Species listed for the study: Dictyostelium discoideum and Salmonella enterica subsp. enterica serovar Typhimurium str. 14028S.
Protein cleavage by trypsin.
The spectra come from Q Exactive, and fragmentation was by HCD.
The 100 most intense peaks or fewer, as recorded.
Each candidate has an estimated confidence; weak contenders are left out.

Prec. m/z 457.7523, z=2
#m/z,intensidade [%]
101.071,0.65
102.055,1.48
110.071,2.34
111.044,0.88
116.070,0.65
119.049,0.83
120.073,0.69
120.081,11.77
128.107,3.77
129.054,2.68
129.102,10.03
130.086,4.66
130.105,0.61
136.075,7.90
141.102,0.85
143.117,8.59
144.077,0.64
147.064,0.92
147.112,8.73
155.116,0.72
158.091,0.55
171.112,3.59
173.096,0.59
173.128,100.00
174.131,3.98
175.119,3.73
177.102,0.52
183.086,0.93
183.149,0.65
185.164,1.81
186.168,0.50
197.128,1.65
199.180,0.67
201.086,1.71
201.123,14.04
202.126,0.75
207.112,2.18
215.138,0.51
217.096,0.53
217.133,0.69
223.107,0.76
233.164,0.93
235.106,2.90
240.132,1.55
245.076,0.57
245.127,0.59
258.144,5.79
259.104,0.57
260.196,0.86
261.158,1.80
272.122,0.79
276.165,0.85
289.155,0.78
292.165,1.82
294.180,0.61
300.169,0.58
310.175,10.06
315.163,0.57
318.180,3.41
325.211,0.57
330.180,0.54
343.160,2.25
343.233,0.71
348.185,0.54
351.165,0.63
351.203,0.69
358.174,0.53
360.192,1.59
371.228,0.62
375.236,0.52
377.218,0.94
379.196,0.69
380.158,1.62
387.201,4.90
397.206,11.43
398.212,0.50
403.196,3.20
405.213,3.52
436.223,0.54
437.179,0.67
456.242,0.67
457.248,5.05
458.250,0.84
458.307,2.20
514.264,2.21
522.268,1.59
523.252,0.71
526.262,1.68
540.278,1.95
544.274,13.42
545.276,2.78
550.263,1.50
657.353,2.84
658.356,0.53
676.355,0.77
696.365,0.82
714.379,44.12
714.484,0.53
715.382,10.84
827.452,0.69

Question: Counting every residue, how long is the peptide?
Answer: 8 residues.

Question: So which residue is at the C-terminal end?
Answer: Residue: lysine (K).

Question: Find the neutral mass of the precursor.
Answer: Using (m/z − 1.00728) × 2, the mass is 913.490 Da.

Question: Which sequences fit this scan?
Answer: SLGIFSYK - 99%

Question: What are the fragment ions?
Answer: y1 at 147.112; y2 at 310.175; y3 at 397.206; y4 at 544.274; y5 at 657.353; y6 at 714.379; b2 at 201.123; b3 at 258.144; b4 at 371.228; y1-H2O at 129.102; y1-NH3 at 130.086; y2-H2O at 292.165; y3-H2O at 379.196; y4-H2O at 526.262; y6-H2O at 696.365; b3-H2O at 240.132; a2 at 173.128; a4 at 343.233; internal LG-CO at 143.117; internal LG at 171.112; internal FS-CO at 207.112; internal FS-H2O at 217.096; internal IF-CO at 233.164; internal FS at 235.106; internal IF at 261.158; internal GIF at 318.180; internal GIFS at 405.213; Imm-F at 120.081; Imm-Y at 136.075; y1-H2O iso1 at 130.105; a2 iso1 at 174.131; b2 iso1 at 202.126; y3 iso1 at 398.212; y4 iso1 at 545.276; y5 iso1 at 658.356; y6 iso1 at 715.382

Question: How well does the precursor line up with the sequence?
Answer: The calculated m/z is 457.7527, so the error is -1.0 ppm.

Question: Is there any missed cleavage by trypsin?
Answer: Zero.